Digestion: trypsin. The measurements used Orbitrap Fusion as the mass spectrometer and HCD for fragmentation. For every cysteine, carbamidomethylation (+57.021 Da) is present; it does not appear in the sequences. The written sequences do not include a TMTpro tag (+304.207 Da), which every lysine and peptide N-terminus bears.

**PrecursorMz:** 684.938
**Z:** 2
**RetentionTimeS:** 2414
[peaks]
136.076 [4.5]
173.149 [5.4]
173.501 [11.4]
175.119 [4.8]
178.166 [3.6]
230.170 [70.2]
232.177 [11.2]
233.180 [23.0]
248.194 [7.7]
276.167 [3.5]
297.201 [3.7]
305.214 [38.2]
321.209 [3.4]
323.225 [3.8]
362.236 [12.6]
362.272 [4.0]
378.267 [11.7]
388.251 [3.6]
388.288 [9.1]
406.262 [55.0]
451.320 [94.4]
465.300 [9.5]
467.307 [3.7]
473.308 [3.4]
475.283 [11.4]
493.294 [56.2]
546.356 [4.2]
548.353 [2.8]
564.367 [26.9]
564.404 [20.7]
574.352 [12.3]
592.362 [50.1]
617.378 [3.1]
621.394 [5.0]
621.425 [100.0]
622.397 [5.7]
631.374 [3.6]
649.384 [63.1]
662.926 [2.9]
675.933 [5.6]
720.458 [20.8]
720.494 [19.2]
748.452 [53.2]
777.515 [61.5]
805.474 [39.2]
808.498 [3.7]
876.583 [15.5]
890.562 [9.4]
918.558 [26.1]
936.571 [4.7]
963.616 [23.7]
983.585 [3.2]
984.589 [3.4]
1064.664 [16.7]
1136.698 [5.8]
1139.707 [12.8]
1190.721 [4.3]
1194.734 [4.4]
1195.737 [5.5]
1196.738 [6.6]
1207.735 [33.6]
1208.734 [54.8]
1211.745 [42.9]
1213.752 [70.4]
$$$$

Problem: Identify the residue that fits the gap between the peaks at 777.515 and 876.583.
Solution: Subtraction gives 99.068, which matches the residue mass of valine (V) (99.068).

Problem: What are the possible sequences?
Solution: TSVGVGLK, almost certain, 99%

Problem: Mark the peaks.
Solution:
305.214 cleaved tag
378.267 a_1
406.262 b_1
451.320 y_1
465.300 a_2
473.308 y_7-H2O²⁺
475.283 b_2-H2O
493.294 b_2
564.367 a_3
564.404 y_2
574.352 b_3-H2O
592.362 b_3
621.425 y_3
631.374 b_4-H2O
649.384 b_4
675.933 precursor-H2O²⁺
720.458 a_5
720.494 y_4
748.452 b_5
777.515 y_5
805.474 b_6
876.583 y_6
890.562 a_7
918.558 b_7
963.616 y_7

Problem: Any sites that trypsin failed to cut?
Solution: Zero missed sites.